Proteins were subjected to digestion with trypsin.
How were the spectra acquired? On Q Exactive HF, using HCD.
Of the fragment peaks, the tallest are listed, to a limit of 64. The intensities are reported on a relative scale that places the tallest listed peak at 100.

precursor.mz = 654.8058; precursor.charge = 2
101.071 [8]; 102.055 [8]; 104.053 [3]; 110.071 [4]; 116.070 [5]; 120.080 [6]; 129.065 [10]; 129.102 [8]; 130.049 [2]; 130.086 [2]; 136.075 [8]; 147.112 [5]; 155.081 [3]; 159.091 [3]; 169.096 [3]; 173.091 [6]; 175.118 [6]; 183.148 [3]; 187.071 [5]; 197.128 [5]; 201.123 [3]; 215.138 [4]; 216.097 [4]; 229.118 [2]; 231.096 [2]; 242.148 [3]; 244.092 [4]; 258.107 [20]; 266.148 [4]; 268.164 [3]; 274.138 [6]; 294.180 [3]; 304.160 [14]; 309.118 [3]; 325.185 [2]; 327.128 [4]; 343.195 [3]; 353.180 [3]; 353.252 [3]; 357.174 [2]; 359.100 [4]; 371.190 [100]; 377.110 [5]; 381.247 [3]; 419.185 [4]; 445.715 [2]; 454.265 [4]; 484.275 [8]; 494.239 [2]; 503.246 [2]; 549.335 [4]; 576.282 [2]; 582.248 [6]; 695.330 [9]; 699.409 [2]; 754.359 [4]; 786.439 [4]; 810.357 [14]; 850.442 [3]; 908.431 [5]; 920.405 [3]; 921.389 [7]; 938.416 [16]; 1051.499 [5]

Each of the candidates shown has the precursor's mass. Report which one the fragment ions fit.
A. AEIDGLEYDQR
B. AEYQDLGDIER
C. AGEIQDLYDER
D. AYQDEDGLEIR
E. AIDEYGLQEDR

C, that is, AGEIQDLYDER. Looking at matched b and y ions, we get 1 for A, 2 for B, 11 for C, 2 for D and 2 for E.

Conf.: almost certain, 99%
Peaks accounted for:
371.19 b4+
258.11 b3+
938.42 y7+
304.16 y2+
810.36 y6+
129.07 b2+
695.33 y5+
102.06 immonium E
101.07 a2+
136.08 immonium Y
921.39 y7-NH3+
175.12 y1+
582.25 y4+
1051.50 y8+
187.07 internal-GE
419.19 y3+
216.10 internal-QD-CO
244.09 internal-QD
242.15 internal-IQ
343.20 a4+
920.41 y7-H2O+
353.18 b4-H2O+
201.12 internal-DL-CO
357.17 internal-IQD
229.12 internal-DL